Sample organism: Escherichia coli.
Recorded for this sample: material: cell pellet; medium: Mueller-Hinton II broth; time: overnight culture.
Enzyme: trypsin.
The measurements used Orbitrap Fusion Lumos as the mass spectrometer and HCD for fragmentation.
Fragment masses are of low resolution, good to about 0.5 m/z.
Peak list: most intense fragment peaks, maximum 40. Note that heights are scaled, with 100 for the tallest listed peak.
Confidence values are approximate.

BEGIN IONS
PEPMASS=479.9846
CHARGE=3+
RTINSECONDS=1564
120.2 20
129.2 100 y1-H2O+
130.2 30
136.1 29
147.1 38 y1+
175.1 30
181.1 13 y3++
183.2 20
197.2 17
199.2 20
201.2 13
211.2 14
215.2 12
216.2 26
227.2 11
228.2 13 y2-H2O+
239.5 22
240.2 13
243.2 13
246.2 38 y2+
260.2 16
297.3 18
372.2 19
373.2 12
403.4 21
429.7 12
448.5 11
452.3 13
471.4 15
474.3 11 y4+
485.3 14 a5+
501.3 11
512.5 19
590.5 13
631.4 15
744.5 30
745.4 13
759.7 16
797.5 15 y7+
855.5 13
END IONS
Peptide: KLTAVKPIIIDVK [very high]
PTMs: none
Molecular formula: C68H124N16O17
Precursor error: -0.7 ppm
Intensity explained: 30%
Species: Escherichia coli